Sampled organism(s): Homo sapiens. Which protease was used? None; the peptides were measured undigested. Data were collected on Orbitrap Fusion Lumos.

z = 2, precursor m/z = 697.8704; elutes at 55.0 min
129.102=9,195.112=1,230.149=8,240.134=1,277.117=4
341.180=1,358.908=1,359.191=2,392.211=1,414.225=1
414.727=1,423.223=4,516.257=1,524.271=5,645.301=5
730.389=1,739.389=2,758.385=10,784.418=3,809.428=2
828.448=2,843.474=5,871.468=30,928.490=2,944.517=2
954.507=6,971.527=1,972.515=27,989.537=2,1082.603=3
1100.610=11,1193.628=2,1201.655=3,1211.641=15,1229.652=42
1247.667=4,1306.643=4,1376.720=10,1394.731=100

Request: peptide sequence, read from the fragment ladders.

For precursor m/z 697.8704 and charge 2+: neutral mass 1393.726 Da.

From the N-terminus, the b series, with one proton (1.007) as its origin:
b? 516.257: +515.250 = a stretch of undetermined residues
b? 645.301: +129.044 = E
b? 758.385: +113.084 = L/I
b? 871.468: +113.083 = L/I
b? 972.515: +101.047 = T
b? 1100.610: +128.095 = K
b? 1229.652: +129.042 = E
(MH+ - H2O) less the final b ion: 147.07 = F

What the steps support is [gap 515.250]ELLTKEF; they leave the rest open. Each L may be isoleucine.

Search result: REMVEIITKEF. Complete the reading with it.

515.250: REMV, 515.253 by calculation
The peptide's calculated mass is 1393.728 Da.

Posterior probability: 0.99
Peak assignments:
y3: 423.22
y4: 524.27
b4: 516.26
b5: 645.30
b6: 758.39
b7: 871.47
b8: 972.52
b9: 1100.61
b10: 1229.65
y2-H2O: 277.12
b8-H2O: 954.51
b9-H2O: 1082.60
b10-H2O: 1211.64
a6: 730.39
a7: 843.47
a8: 944.52
a10: 1201.66
precursor: 1394.73
internal-TK: 230.15
internal-TKE-H2O: 341.18
internal-TKE: 359.19